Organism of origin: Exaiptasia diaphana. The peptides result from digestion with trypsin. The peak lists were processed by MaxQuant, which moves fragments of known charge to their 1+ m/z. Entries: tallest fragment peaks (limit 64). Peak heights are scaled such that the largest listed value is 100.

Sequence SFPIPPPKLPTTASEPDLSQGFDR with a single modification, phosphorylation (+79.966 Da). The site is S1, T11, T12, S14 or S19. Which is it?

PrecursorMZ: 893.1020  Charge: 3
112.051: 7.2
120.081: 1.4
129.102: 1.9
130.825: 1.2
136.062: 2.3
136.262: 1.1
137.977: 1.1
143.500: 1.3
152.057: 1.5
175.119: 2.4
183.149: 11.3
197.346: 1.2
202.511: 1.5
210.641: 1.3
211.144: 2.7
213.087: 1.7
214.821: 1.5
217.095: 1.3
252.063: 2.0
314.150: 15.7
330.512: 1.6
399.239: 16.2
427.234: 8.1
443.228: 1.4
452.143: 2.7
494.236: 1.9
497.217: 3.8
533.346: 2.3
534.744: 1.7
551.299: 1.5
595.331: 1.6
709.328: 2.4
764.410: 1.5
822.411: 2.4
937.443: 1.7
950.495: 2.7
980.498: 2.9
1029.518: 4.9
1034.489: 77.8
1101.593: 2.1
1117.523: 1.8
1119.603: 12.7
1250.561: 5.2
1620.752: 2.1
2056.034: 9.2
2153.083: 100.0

The evidence from y15 at 1620.752 and y20 at 2153.083 fits S1 and not T11. y15 at 1620.752 and y20 at 2153.083 can be matched with the modification on S1, but not with it on T12. S1 accounts for y11 at 1250.561, y15 at 1620.752 and y20 at 2153.083, which S14 cannot do. The modification lies on S1, hence S[+79.9663]FPIPPPKLPTTASEPDLSQGFDR.

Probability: 0.99
Fragment annotation: 2153.083 is y20; 1034.489 is y9; 314.150 is b3-H3PO4; 183.149 is internal PI-CO; 427.234 is b4-H3PO4; 1250.561 is y11; 211.144 is internal PI; 175.119 is y1; 709.328 is y6; 822.411 is y7; 533.346 is internal PPPKL; 1620.752 is y15; 494.236 is y4; 937.443 is y8; 213.087 is internal PD; 120.081 is imm. F; 217.095 is b2-H3PO4